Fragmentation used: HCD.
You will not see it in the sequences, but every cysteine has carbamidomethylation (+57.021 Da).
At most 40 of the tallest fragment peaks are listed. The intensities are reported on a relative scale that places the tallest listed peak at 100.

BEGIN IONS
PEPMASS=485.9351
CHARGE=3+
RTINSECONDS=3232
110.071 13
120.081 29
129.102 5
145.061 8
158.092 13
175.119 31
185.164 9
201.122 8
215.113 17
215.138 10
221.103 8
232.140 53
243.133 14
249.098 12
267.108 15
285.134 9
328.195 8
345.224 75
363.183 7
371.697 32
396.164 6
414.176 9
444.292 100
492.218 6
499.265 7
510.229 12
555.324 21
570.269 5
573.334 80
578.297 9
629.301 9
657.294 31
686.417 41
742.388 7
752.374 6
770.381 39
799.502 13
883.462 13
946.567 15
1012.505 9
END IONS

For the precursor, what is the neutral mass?
1454.783 Da [(m/z − 1.00728) × 3].

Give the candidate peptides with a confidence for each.
SGVEHFILEVIGR
Conf.: 99%
Also possible: none in contention

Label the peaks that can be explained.
110.071 (H immonium) | 120.081 (F immonium) | 145.061 (b2) | 158.092 (y1-NH3) | 175.119 (y1) | 215.113 (y2-NH3) | 215.138 (internal-LE-CO) | 232.140 (y2) | 243.133 (internal-LE) | 249.098 (internal-EH-H2O) | 267.108 (internal-EH) | 285.134 (internal-HF) | 328.195 (y3-NH3) | 345.224 (y3) | 396.164 (internal-EHF-H2O) | 414.176 (internal-EHF) | 444.292 (y4) | 492.218 (b5-H2O) | 510.229 (b5) | 555.324 (y5-H2O) | 573.334 (y5) | 629.301 (a6) | 657.294 (b6) | 686.417 (y6) | 742.388 (a7) | 752.374 (b7-H2O) | 770.381 (b7) | 799.502 (y7) | 883.462 (b8) | 946.567 (y8) | 1012.505 (b9)

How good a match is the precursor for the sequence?
Theory gives m/z 485.9367; the error is then -3.2 ppm.

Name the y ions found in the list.
y1, y2, y3, y4, y5, y6, y7 and y8.